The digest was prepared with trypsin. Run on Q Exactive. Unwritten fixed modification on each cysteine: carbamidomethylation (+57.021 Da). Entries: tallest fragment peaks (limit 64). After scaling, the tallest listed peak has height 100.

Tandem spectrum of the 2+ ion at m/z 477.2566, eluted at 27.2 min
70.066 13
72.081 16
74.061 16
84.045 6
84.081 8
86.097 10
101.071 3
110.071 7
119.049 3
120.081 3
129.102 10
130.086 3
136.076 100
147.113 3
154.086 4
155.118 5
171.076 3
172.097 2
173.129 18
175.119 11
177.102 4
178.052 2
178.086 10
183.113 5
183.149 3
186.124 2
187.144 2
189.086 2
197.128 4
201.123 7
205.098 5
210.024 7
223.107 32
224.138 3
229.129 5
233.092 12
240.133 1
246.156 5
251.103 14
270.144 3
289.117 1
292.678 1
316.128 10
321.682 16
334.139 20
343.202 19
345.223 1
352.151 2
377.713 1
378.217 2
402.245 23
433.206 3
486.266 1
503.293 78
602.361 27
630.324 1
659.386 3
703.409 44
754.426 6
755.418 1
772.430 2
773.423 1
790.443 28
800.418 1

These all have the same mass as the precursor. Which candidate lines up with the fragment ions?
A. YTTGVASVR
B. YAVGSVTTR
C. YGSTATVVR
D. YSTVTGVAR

Answer: D
The matched b and y ions number 2 for A, 2 for B, 2 for C and 10 for D.

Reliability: 99%
Matched peaks: immonium V 72.081 | immonium T 74.061 | immonium Y 136.076 | ST-H2O internal 171.076 | TV-CO internal 173.129 | y1 175.119 | TV-H2O internal 183.113 | ST internal 189.086 | TV internal 201.123 | a2 223.107 | y2-NH3 229.129 | b2-H2O 233.092 | y2 246.156 | b2 251.103 | y6-H2O++ 292.678 | b3-H2O 334.139 | y7-H2O++ 343.202 | y3 345.223 | b3 352.151 | y4 402.245 | b4-H2O 433.206 | y5-NH3 486.266 | y5 503.293 | y6 602.361 | y7 703.409 | y8-H2O 772.430 | y8 790.443